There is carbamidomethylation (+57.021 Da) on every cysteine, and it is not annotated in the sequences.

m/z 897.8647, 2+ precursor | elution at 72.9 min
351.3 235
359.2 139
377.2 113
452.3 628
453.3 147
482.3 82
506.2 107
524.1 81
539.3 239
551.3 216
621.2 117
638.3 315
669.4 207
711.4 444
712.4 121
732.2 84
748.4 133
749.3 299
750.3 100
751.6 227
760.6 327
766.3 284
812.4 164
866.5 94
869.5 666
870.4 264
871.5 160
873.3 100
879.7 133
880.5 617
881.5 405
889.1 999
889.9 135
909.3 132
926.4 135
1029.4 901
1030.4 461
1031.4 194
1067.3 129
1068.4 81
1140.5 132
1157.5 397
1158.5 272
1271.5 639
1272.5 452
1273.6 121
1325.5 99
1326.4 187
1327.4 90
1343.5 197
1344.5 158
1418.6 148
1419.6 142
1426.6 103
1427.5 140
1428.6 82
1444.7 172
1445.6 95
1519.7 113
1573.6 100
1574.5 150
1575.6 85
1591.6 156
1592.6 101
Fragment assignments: {"351.3": "y3 +FGK", "452.3": "y4 +T", "551.3": "y5 +V", "711.4": "y6 +C", "812.4": "y7 +T", "869.5": "y8 +G", "1029.4": "y9 +C", "1157.5": "y10 +Q", "1271.5": "y11 +N", "1418.6": "y12 +F", "1519.7": "y13 +T", "760.6": "y13++", "377.2": "b3 +CDT", "524.1": "b4 +F", "638.3": "b5 +N", "766.3": "b6 +Q", "926.4": "b7 +C", "1343.5": "b11", "1444.7": "b12 +T", "1591.6": "b13 +F", "1140.5": "y10-NH3", "359.2": "b3-H2O", "506.2": "b4-H2O", "621.2": "b5-NH3", "748.4": "b6-H2O", "749.3": "b6-NH3", "909.3": "b7-NH3", "1067.3": "b9-NH3", "1325.5": "b11-H2O", "1326.4": "b11-NH3", "1426.6": "b12-H2O", "1427.5": "b12-NH3", "1573.6": "b13-H2O", "1574.5": "b13-NH3", "889.1": "precursor-H2O++", "453.3": "y4 M+1", "712.4": "y6 M+1", "750.3": "b6-NH3 M+1", "870.4": "y8 M+1", "1030.4": "y9 M+1", "1068.4": "b9-NH3 M+1", "1158.5": "y10 M+1", "1272.5": "y11 M+1", "1327.4": "b11-NH3 M+1", "1344.5": "b11 M+1", "1419.6": "y12 M+1", "1428.6": "b12-NH3 M+1", "1445.6": "b12 M+1", "1575.6": "b13-NH3 M+1", "1592.6": "b13 M+1"}
Plausible peptides: {"CDTFNQCGTCVTFGK": "99%"}
PTMs: only the fixed ones; Error: -1.3 ppm; Share of listed intensity explained: 81%; Cleavages seen: 12 of 14; Neutral mass: 1793.715 Da

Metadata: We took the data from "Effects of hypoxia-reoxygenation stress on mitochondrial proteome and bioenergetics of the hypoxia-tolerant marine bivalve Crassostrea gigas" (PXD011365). Sample species: Magallana gigas. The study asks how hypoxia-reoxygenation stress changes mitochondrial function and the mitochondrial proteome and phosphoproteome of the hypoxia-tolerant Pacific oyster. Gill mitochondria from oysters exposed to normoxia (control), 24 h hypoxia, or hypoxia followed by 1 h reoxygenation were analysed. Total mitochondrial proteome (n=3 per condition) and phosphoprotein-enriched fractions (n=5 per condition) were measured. Sample conditions: material: gill mitochondria; extract: phosphoprotein-enriched mitochondrial proteins. Protein digestion was performed with trypsin. The peptide ions were fragmented by CID. Fragment m/z values are accurate only to about 0.5.